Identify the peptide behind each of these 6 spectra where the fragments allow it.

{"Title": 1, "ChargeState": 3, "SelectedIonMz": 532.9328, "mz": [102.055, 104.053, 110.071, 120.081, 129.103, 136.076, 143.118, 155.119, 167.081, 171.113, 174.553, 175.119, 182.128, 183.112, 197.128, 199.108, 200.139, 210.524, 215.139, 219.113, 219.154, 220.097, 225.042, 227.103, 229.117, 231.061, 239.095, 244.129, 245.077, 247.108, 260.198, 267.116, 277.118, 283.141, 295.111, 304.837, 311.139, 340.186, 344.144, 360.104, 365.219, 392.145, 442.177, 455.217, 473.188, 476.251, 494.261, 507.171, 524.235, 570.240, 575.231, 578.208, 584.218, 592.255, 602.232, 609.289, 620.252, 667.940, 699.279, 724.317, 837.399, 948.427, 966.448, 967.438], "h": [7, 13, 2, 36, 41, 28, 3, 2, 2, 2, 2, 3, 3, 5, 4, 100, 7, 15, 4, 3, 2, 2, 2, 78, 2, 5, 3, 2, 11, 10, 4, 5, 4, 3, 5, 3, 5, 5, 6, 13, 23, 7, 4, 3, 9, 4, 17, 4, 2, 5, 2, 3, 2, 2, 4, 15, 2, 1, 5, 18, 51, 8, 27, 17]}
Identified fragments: no assignments
Top candidate: unknown

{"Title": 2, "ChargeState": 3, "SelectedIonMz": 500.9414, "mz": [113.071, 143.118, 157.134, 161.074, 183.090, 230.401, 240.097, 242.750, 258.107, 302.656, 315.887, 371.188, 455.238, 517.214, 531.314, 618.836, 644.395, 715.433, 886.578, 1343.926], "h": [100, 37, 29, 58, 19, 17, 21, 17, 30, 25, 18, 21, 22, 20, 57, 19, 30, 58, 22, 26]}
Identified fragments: no assignments
Top candidate: no confident match

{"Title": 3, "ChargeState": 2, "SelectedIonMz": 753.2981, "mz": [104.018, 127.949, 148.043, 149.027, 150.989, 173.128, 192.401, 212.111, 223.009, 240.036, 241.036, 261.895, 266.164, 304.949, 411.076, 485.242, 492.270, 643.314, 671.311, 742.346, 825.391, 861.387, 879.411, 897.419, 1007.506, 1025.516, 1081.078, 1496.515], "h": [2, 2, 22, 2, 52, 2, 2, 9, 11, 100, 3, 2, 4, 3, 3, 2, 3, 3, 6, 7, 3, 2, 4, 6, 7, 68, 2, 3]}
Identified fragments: no assignments
Top candidate: unidentified

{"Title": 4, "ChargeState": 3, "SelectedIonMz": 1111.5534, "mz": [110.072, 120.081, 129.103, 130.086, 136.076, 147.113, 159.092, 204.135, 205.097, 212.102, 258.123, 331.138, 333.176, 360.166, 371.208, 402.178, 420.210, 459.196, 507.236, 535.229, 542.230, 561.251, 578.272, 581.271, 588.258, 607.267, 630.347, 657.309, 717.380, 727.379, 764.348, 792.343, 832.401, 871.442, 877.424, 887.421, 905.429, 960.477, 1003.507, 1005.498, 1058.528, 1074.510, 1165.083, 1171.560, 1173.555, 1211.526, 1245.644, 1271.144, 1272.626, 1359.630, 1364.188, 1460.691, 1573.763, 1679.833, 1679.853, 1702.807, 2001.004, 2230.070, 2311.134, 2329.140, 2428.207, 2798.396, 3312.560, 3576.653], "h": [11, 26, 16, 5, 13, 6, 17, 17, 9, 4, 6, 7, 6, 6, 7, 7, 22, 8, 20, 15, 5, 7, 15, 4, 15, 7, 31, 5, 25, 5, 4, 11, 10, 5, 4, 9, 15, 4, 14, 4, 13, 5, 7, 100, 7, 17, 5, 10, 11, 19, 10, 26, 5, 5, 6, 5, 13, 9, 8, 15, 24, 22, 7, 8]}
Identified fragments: no assignments
Top candidate: no confident match

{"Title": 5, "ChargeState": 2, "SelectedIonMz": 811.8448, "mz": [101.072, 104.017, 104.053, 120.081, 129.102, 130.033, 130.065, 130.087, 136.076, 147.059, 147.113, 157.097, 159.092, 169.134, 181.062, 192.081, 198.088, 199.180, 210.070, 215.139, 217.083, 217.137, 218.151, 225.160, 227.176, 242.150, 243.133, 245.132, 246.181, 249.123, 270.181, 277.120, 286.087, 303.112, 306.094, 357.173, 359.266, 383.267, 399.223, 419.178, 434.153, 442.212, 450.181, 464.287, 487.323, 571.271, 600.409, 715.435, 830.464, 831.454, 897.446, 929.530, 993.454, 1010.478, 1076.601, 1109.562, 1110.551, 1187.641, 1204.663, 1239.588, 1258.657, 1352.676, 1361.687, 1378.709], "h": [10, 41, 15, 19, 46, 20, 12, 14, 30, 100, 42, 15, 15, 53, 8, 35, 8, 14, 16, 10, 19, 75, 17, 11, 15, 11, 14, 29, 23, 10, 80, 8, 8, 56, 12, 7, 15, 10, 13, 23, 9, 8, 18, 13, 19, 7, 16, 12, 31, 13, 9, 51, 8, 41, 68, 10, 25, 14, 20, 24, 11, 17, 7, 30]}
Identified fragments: no assignments
Top candidate: no peptide assigned

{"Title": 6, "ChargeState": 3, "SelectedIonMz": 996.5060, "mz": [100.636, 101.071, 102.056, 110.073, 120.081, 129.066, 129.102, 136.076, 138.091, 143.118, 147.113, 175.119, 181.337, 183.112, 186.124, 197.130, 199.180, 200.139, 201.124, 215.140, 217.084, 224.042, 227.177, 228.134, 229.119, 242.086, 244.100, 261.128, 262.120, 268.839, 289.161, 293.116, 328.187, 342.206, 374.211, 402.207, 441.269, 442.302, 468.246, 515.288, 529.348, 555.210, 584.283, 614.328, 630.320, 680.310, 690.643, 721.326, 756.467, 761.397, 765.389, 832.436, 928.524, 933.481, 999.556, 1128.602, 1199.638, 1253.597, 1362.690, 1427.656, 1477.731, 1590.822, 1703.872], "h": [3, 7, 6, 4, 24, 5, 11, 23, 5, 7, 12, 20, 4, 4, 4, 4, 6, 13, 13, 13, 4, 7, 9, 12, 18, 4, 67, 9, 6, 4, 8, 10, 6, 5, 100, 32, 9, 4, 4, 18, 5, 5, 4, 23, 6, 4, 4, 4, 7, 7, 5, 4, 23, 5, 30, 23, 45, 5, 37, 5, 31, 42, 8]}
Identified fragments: no assignments
Top candidate: unidentified

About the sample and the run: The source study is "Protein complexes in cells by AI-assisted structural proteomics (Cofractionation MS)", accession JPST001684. Species: Bacillus subtilis subsp. subtilis str. 168. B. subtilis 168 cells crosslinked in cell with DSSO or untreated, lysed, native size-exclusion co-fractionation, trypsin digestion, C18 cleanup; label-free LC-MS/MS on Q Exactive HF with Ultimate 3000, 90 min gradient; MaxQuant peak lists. Peptides were produced with trypsin as the protease.